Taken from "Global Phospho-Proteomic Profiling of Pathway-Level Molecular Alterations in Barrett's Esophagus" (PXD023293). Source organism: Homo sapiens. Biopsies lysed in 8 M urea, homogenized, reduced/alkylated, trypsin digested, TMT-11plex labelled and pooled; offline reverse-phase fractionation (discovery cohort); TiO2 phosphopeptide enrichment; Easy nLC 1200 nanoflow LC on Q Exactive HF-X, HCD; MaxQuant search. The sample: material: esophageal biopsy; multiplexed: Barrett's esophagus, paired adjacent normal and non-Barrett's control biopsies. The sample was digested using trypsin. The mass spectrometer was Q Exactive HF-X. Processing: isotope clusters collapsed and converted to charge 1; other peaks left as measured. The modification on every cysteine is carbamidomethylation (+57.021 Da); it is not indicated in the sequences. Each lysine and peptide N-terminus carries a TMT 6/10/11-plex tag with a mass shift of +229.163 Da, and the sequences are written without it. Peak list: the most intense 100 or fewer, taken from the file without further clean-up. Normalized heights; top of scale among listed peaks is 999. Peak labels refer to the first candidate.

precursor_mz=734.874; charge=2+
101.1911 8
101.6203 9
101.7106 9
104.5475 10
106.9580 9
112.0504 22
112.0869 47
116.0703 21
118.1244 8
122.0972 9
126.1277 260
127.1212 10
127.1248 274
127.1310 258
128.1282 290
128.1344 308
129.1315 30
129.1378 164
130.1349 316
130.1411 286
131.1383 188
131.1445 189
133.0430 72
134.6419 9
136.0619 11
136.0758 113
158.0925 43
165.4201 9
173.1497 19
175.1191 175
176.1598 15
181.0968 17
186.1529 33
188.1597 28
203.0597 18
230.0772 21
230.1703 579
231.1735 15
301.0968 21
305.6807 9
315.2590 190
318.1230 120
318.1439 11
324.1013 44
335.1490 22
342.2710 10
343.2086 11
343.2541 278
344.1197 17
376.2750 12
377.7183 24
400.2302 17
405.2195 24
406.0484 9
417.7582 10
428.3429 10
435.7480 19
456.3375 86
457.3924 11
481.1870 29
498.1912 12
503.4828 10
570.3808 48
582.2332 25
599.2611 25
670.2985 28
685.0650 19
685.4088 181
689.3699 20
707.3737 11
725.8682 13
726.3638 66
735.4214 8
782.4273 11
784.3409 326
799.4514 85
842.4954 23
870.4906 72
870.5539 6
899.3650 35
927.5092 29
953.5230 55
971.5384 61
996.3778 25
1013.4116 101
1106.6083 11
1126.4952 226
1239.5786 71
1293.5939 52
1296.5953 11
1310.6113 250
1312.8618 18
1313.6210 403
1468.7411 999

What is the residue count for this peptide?
Peptide length = 10 residues.

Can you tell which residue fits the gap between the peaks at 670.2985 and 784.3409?
For a gap of 114.0424, the match is asparagine (N), with residue mass 114.0429.

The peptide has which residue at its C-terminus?
Arginine, R.

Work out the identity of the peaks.
1468.7411 [parent]; 230.1703 [intact tag]; 784.3409 [y6]; 130.1349 [reporter ion]; 128.1344 [reporter ion]; 128.1282 [reporter ion]; 130.1411 [reporter ion]; 343.2541 [b1]; 127.1248 [reporter ion]; 126.1277 [reporter ion]; 127.1310 [reporter ion]; 1126.4952 [y9]; 315.2590 [a1]; 131.1445 [reporter ion]; 131.1383 [reporter ion]; 685.4088 [b4]; 175.1191 [y1]; 129.1378 [reporter ion]; 318.1230 [y2-NH3]; 136.0758 [immonium Y]; 1013.4116 [y8]; 456.3375 [b2]; 799.4514 [b5]; 870.4906 [b6]; 133.0430 [immonium C(cam)]; 726.3638 [parent-NH3^2]; 971.5384 [b7]; 953.5230 [b7-H2O]; 570.3808 [b3]; 112.0869 [immonium R-NH3]; 324.1013 [int(YC)]; 158.0925 [y1-NH3]; 899.3650 [y7]; 129.1315 [reporter ion]; 481.1870 [y3-NH3]; 670.2985 [y5]; 996.3778 [y8-NH3]; 582.2332 [y4-NH3]; 599.2611 [y4]; 842.4954 [a6]; 335.1490 [y2]; 230.0772 [int(ND)]; 344.1197 [int(NDN)]; 231.1735 [intact tag isotope]; 725.8682 [parent-H2O^2]; 782.4273 [b5-NH3]; 428.3429 [a2]; 127.1212 [reporter ion]

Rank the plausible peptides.
IINDNATYCR [99%]

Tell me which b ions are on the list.
b1, b2, b3, b4, b5, b6 and b7.

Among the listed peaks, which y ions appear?
y1, y2, y4, y5, y6, y7, y8 and y9.

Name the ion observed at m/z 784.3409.
m/z 784.3409 is assigned as y6, that is, the last 6 residues (NATYCR), charge 1+.